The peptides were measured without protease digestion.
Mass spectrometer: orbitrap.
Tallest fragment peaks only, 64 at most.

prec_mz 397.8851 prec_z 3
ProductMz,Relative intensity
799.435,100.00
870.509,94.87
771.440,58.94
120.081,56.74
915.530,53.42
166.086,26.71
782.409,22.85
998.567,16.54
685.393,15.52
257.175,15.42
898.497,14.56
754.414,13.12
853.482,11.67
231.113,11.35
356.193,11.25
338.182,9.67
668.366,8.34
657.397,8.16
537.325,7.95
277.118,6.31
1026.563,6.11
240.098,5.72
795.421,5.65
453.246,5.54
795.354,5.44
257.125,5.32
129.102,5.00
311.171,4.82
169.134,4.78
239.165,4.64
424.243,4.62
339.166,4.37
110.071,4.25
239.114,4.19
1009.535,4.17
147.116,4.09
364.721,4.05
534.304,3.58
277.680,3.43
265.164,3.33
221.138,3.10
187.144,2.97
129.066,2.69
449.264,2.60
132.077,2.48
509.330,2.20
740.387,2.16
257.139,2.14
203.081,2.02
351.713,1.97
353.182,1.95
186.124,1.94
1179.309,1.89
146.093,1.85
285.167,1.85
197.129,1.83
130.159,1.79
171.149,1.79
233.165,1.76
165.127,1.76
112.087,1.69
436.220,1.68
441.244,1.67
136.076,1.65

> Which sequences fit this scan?
RQRLMNVQF - 99%

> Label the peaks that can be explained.
- y1 +F, 166.09
- b2 +RQ, 285.17
- b3 2+ +R, 221.14
- b4 2+ +L, 277.68
- b5 +M, 685.39
- b6 +N, 799.44
- b7 +V, 898.50
- b8 +Q, 1026.56
- y2-NH3, 277.12
- b3-NH3, 424.24
- b4-NH3, 537.33
- b5-NH3, 668.37
- b6-NH3, 782.41
- b7-NH3 2+, 441.24
- b8-NH3, 1009.54
- a2, 257.18
- a5, 657.40
- a6, 771.44
- a7, 870.51
- a8, 998.57
- imm(R-NH3), 112.09
- imm(F), 120.08

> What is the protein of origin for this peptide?
Centriolar and ciliogenesis-associated protein HYLS1 (HYLS1, Q96M11), residues 132 to 140.

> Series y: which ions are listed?
y1.

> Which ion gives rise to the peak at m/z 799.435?
The ion at m/z 799.435 is b6, corresponding to the first 6 residues (RQRLMN), charge 1+.

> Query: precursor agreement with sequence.
The calculated m/z equals 397.8854; accordingly, the error equals -0.6 ppm.